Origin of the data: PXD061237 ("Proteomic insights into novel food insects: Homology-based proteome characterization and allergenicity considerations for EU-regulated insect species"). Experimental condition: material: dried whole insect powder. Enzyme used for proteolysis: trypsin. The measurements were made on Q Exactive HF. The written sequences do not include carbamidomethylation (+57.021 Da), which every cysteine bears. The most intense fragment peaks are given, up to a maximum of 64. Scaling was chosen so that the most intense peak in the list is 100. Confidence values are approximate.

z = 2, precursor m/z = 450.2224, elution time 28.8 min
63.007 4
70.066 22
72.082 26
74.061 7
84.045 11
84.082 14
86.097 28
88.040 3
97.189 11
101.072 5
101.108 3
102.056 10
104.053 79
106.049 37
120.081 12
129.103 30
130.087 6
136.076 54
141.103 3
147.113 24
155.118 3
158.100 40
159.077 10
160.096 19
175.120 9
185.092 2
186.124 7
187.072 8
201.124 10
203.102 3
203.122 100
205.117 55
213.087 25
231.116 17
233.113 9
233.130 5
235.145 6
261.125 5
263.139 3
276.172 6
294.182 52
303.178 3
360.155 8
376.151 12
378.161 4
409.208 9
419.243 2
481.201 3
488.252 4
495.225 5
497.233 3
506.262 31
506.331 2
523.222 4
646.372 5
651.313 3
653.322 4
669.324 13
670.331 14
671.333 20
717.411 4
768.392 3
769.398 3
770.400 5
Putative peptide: MVYPDFK
Conf.: 0.99
Modified residues: none
Formula: C43H62N8O11S
Theoretical neutral mass: 898.4259 Da
Observed mass: 898.430 Da
Order not shown by the fragments: none
What each peak is:
ion	m/z
a2	203.122
immonium M	104.053
immonium Y	136.076
y2	294.182
y4	506.262
y1-H2O	129.103
immonium V	72.082
int. PD	213.087
y1	147.113
immonium P	70.066
b2	231.116
immonium K-NH3	84.082
y5	669.324
immonium F	120.081
int. YPD	376.151
y3	409.208
int. PDF	360.155
y1-NH3	130.087
y2-H2O	276.172
int. VY-CO	235.145
int. YP-CO	233.130
int. YP	261.125
y4-H2O	488.252
int. YPDF	523.222
immonium D	88.040
int. VY	263.139
y5-H2O	651.313
immonium K	101.108
y6	768.392
int. PD-CO	185.092